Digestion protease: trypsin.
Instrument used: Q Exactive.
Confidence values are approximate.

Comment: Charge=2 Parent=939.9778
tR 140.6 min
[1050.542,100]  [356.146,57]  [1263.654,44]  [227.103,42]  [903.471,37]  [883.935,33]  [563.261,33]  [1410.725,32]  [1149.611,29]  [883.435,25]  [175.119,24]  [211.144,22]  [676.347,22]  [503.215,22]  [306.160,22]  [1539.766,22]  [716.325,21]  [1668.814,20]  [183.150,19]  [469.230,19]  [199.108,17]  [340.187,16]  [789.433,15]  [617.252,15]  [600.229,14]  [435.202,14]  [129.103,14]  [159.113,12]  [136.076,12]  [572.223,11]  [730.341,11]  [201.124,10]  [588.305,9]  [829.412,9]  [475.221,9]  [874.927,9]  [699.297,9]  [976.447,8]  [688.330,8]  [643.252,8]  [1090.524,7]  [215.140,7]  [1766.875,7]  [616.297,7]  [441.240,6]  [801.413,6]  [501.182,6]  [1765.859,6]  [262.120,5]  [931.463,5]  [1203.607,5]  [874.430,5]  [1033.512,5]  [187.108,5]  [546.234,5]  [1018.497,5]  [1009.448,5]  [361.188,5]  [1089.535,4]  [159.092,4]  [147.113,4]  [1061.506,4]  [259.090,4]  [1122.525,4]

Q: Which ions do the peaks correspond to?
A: y1+ (175.119), y2+ (306.160), y3+ (435.202), y4+ (563.261), y5+ (676.347), y6+ (789.433), y7+ (903.471), y8+ (1050.542), y9+ (1149.611), y10+ (1263.654), y11+ (1410.725), y12+ (1539.766), y13+ (1668.814), y14+ (1765.859), y14++ (883.435), b2+ (211.144), b3+ (340.187), b4+ (469.230), b5+ (616.297), b6+ (730.341), b7+ (829.412), b9+ (1090.524), b10+ (1203.607), y4-NH3+ (546.234), y8-NH3+ (1033.512), y14-H2O++ (874.430), y14-NH3++ (874.927), a2+ (183.150), a5+ (588.305), a7+ (801.413), precursor-NH3++ (931.463), int(PE-CO) (199.108), int(PE) (227.103), int(FN) (262.120), int(PEE) (356.146), int(FNV) (361.188), int(PEEF) (503.215), int(PEEFNV) (716.325), y14++ iso1 (883.935), y14+ iso1 (1766.875)

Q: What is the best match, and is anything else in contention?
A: IPEEFNVFNLIQEMR
Confidence: very strong, 99%

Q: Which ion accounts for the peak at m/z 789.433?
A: Ion y6+ is the peak at m/z 789.433: the last 6 residues (LIQEMR), charge 1+.